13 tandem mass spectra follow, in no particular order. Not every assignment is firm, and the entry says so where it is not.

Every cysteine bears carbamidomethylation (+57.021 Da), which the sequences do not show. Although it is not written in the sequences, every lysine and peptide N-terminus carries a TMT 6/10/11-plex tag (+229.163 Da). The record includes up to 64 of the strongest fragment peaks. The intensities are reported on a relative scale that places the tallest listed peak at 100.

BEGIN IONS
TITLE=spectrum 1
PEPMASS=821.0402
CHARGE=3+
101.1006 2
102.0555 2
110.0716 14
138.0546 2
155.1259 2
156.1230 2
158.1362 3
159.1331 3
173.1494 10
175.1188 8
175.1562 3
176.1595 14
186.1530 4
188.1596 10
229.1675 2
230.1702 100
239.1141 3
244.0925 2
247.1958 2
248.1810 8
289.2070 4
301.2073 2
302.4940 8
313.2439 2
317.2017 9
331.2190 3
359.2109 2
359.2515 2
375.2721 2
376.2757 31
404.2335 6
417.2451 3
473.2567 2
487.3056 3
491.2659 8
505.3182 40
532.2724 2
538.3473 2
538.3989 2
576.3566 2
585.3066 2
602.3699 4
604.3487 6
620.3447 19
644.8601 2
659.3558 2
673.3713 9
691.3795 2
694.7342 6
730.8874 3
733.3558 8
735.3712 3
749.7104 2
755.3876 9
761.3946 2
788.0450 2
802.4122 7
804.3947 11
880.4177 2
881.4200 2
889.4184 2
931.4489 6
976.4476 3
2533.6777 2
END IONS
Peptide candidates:
1) SSSIS(+79.97)EEKGDS(+79.97)DDEK as its M+1 isotope (99%)
Peak labels: 230.1702 (intact tag); 505.3182 (y2); 376.2757 (y1); 620.3447 (y3); 804.3947 (y5-H3PO4); 673.3713 (b5-H3PO4); 317.2017 (b1); 491.2659 (b3); 802.4122 (b6-H3PO4); 404.2335 (b2); 931.4489 (b7-H3PO4); 604.3487 (b4); 289.2070 (a1); 735.3712 (y4); 730.8874 (b10-H3PO4++); 976.4476 (y7-H3PO4); 487.3056 (y2-H2O); 473.2567 (b3-H2O); 644.8601 (b8-H3PO4++); 576.3566 (a4); 788.0450 (precursor-H3PO4+++); 659.3558 (internal EKGD); 102.0555 (Imm-E); 359.2515 (y1-NH3)

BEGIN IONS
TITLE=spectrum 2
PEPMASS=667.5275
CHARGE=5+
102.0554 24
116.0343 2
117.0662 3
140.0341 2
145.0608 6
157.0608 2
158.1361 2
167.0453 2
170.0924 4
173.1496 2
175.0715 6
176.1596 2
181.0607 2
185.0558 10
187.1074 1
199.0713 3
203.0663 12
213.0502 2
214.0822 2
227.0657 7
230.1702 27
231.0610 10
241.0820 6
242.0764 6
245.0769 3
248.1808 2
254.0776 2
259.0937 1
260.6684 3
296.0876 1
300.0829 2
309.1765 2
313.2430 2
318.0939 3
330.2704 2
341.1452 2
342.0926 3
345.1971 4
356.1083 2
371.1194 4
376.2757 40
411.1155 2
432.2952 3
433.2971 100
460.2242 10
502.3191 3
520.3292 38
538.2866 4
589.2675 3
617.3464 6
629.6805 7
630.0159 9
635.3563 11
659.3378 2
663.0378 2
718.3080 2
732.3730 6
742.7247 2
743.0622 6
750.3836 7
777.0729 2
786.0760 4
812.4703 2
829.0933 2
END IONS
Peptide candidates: unidentified

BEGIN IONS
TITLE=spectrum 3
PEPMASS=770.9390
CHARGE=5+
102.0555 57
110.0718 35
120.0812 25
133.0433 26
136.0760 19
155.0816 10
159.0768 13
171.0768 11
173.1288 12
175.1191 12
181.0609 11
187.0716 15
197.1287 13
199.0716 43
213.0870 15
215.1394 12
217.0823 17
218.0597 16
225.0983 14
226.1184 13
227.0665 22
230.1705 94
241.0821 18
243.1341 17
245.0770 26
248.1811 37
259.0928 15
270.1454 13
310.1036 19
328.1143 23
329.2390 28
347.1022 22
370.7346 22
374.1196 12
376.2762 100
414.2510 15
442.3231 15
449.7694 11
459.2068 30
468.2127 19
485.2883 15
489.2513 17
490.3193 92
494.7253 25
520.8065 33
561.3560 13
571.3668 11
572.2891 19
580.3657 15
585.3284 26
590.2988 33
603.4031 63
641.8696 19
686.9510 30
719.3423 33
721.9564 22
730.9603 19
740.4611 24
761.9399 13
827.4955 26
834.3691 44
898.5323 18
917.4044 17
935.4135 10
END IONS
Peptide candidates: no confident match

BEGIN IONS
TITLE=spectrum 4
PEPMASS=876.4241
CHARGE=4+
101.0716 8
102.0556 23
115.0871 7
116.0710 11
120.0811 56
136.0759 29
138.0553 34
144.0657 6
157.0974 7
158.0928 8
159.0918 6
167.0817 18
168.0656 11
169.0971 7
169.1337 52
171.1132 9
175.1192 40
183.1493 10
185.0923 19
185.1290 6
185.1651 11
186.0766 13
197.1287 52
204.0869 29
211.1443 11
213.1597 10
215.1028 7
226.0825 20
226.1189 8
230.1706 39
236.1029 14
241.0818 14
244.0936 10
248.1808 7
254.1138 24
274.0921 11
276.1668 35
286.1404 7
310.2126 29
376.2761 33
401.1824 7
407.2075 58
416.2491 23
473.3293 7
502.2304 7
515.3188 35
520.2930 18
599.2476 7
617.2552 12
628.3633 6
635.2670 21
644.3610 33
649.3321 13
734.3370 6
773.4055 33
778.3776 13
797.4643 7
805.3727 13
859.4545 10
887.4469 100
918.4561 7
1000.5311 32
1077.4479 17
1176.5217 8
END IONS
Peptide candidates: unknown

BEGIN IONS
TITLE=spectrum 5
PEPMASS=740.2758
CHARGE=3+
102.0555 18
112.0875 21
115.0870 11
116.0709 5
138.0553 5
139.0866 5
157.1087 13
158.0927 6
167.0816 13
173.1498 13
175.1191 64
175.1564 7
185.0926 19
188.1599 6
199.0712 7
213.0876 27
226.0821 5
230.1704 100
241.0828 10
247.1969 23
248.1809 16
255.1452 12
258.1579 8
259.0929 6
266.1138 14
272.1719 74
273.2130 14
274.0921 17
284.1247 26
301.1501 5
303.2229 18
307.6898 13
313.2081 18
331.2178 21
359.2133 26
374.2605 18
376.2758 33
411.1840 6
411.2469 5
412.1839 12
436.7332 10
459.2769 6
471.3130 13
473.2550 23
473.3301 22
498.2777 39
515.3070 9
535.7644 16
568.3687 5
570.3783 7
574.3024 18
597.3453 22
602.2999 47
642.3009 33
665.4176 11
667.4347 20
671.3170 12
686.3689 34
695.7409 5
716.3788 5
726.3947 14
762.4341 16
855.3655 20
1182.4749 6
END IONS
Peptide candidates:
1) ENES(+79.97)S(+79.97)DS(+79.97)EEEVSRPR (99%)
Peak labels: 230.1704 (intact tag); 272.1719 (y2); 175.1191 (y1); 602.2999 (b3); 498.2777 (y4-NH3); 359.2133 (b1); 473.2550 (b2); 597.3453 (y5-NH3); 331.2178 (a1); 112.0875 (Imm-R-NH3); 574.3024 (a3); 102.0555 (Imm-E); 535.7644 (y9-H3PO4++); 726.3947 (y6-NH3); 157.1087 (y1-H2O); 307.6898 (y5++); 671.3170 (b4-H3PO4); 255.1452 (y2-NH3); 436.7332 (y7++); 515.3070 (y4); 258.1579 (y4++); 158.0927 (y1-NH3); 411.2469 (y3-NH3)

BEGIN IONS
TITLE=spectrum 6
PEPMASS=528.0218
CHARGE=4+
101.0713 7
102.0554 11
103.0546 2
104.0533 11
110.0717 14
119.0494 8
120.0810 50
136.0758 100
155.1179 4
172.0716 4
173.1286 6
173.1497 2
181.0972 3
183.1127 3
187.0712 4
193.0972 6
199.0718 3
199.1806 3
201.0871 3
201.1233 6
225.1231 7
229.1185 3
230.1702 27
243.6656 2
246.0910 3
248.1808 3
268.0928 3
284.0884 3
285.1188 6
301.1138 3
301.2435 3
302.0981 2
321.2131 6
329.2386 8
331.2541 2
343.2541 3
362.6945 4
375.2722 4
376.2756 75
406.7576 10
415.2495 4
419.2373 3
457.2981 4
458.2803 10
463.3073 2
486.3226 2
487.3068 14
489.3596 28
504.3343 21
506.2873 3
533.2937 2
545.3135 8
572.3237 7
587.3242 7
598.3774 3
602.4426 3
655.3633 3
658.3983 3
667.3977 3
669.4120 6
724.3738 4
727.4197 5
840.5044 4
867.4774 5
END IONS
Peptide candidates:
1) IDSLS(+79.97)LNGEFGYQK (98%)
Peak labels: 136.0758 (Imm-Y); 376.2756 (y1); 120.0810 (Imm-F); 230.1702 (intact tag); 504.3343 (y2); 487.3068 (y2-NH3); 102.0554 (Imm-E); 458.2803 (b2); 545.3135 (b3); 101.0713 (Imm-Q); 173.1286 (internal SL-CO); 201.1233 (internal SL); 727.4197 (b5-H3PO4); 840.5044 (b6-H3PO4); 172.0716 (internal NG); 187.0712 (internal GE); 658.3983 (b4); 343.2541 (b1); 183.1127 (internal SL-H2O); 667.3977 (y3); 301.1138 (internal NGE); 486.3226 (y2-H2O)

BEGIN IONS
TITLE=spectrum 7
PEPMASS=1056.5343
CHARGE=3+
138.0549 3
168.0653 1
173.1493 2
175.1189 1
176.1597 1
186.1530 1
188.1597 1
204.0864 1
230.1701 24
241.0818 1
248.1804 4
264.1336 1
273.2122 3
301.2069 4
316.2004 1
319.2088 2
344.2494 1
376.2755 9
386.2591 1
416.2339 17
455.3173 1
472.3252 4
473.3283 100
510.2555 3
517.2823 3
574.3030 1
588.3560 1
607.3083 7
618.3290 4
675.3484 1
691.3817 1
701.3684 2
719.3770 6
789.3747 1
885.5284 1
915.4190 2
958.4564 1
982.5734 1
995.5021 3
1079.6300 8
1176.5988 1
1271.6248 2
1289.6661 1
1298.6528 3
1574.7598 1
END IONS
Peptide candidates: no reliable match

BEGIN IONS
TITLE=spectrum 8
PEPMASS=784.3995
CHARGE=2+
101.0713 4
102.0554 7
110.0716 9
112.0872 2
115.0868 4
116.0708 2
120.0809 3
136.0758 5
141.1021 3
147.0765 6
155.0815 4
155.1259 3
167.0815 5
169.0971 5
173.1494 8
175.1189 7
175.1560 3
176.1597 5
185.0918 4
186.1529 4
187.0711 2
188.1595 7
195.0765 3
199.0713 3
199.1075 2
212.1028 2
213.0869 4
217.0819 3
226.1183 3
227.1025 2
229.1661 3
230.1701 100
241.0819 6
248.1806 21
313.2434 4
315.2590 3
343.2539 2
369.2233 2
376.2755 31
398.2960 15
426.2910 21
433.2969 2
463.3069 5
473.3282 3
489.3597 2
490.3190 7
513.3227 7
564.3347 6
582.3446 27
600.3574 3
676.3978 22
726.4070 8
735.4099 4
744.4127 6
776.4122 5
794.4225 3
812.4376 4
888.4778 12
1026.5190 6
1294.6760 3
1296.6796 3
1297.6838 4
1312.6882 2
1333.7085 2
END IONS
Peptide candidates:
1) PVSS(+79.97)PDWNK (99%)
Peak labels: 230.1701 (intact tag); 376.2755 (y1); 582.3446 (b4-H3PO4); 676.3978 (y3); 426.2910 (b2); 398.2960 (a2); 888.4778 (y5); 490.3190 (y2); 513.3227 (b3); 735.4099 (precursor-H3PO4++); 794.4225 (b6-H3PO4)

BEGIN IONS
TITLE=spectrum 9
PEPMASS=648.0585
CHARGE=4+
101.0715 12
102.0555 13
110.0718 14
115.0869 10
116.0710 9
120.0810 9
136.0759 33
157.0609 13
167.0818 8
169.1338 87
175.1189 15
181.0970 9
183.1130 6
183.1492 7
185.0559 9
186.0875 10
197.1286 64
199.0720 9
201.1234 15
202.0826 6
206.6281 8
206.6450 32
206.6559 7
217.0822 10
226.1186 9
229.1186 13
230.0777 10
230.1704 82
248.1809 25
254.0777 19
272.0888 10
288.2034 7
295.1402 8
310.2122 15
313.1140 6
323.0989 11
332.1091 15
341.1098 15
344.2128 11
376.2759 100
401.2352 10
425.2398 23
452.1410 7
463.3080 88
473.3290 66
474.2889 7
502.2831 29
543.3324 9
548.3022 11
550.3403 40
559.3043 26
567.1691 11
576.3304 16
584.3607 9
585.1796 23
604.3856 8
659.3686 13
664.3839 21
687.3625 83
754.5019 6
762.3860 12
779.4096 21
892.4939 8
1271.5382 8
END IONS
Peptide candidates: no reliable match

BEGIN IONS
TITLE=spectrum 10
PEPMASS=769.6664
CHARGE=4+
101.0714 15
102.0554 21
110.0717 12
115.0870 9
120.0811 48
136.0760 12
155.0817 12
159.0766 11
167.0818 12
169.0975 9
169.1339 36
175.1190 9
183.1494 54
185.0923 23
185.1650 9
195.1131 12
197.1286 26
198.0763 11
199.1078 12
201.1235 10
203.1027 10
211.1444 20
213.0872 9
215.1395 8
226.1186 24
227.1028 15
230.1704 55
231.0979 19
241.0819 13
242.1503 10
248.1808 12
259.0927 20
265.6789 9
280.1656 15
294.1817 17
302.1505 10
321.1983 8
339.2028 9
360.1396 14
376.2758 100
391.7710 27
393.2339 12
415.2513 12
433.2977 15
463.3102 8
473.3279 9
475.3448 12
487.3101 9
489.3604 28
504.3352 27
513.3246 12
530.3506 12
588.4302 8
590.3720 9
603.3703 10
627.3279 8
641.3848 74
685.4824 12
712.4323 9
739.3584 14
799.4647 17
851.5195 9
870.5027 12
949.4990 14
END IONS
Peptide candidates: no reliable match

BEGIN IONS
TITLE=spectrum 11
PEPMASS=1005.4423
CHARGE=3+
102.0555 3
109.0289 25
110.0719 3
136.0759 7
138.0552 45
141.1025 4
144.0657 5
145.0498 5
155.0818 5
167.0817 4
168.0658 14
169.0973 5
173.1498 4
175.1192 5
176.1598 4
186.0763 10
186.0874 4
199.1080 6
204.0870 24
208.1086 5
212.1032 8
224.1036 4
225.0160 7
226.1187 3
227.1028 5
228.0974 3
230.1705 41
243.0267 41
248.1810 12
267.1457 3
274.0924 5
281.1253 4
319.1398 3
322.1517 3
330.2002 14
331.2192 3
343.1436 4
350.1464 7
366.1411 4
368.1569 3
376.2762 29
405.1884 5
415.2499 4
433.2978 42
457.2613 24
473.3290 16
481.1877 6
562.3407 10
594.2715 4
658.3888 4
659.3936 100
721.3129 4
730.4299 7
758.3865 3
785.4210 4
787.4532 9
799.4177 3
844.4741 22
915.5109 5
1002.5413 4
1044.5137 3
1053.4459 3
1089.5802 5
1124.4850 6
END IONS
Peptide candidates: no confident match

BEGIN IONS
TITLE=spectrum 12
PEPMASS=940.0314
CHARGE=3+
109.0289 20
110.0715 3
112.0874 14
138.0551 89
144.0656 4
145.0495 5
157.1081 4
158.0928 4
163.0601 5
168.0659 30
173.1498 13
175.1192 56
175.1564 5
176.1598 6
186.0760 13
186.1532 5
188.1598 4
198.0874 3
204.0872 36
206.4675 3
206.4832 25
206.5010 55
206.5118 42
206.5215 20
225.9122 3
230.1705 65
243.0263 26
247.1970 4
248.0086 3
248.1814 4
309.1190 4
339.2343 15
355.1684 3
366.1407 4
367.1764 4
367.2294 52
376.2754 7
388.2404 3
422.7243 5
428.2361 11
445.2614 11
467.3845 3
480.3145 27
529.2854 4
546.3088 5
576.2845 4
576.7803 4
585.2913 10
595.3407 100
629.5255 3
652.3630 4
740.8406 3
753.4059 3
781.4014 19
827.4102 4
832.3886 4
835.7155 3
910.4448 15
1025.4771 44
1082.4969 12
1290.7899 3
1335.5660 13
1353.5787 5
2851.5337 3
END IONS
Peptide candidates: unidentified

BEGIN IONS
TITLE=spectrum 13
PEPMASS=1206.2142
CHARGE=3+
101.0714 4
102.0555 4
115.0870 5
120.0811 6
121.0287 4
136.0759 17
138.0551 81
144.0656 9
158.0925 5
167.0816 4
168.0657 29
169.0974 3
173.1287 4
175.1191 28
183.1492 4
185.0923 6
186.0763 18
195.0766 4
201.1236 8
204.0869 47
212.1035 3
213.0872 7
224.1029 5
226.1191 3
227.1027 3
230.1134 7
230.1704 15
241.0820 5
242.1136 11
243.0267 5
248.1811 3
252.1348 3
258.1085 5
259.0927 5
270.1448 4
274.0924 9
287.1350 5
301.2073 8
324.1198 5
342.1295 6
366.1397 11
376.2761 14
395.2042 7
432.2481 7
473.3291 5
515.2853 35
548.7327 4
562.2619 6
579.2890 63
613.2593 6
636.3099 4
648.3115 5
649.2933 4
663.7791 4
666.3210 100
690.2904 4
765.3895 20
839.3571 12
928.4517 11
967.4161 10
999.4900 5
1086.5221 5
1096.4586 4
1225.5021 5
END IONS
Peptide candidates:
1) AMT(+79.97)PEQEETASLLSSVTQ(+0.98)GMESAYVSPSGYR (45%)
2) AMT(+79.97)PEQEETASLLSSVTQGMESAYVSPSGYR as its M+1 isotope (45%)
The 1 Da shift has two readings: isotope or deamidation.
Peak labels for the leading candidate: 666.3210 (y6); 579.2890 (y5); 515.2853 (b3-H3PO4); 175.1191 (y1); 765.3895 (y7); 136.0759 (Imm-Y); 230.1704 (intact tag); 839.3571 (b5); 928.4517 (y8); 242.1136 (internal PSG); 967.4161 (b6); 201.1236 (internal SL); 301.2073 (b1); 432.2481 (b2); 395.2042 (y3); 230.1134 (internal EQ-CO); 613.2593 (b3); 185.0923 (internal SP); 562.2619 (y5-NH3); 158.0925 (y1-NH3); 241.0820 (internal EE-H2O); 1225.5021 (b8); 1086.5221 (y10); 648.3115 (y6-H2O); 258.1085 (internal EQ); 259.0927 (internal EE); 224.1029 (internal PSG-H2O); 999.4900 (y9); 102.0555 (Imm-E); 649.2933 (y6-NH3); 1096.4586 (b7); 167.0816 (internal SP-H2O); 173.1287 (internal SL-CO); 101.0714 (Imm-Q); 227.1027 (internal PE)

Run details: Organism: Homo sapiens. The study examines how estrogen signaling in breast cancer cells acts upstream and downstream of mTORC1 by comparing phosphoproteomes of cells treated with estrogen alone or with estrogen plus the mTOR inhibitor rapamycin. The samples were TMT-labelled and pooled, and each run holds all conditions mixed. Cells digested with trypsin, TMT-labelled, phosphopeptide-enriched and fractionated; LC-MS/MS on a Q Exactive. MS/MS acquired on Q Exactive.